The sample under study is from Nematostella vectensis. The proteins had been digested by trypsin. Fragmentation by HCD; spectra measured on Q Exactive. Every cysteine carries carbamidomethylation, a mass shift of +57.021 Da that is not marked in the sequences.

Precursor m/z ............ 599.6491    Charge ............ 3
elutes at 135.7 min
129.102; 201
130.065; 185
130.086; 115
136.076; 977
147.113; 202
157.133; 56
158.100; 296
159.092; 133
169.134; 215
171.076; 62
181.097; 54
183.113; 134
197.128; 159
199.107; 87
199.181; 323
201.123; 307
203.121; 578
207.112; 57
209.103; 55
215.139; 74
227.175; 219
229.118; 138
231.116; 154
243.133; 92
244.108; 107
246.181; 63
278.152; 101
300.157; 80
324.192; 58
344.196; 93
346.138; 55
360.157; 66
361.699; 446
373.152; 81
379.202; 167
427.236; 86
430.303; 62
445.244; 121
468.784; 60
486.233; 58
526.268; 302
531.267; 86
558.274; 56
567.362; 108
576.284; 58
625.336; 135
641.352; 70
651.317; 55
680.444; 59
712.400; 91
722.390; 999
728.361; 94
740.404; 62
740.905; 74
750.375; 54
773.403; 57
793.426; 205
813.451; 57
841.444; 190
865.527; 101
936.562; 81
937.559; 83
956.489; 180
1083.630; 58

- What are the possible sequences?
  LLLEGWEYAPVFTMK (99%)

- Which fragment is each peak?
  - 129.102: y1-18
- 130.086: y1-17
- 136.076: immonium Y
- 147.113: y1
- 159.092: immonium W
- 169.134: internal PV-28
- 181.097: y3-18(2+)
- 197.128: internal PV
- 199.181: a2
- 215.139: internal LE-28
- 227.175: b2
- 243.133: internal LE
- 244.108: internal GW
- 278.152: y2
- 300.157: internal LEG
- 344.196: internal PVF
- 361.699: y6(2+)
- 373.152: internal EGW
- 379.202: y3
- 445.244: internal PVFT
- 486.233: internal LEGW
- 526.268: y4
- 576.284: internal PVFTM
- 625.336: y5
- 712.400: b6
- 722.390: y6
- 793.426: y7
- 813.451: a7
- 841.444: b7
- 956.489: y8

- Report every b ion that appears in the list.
  b2, b6 and b7.

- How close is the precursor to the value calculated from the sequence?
  m/z calculated: 599.6479. Resulting error: +2.0 ppm.

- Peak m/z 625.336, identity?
  The ion at m/z 625.336 is y5, corresponding to the last 5 residues (VFTMK), charge 1+.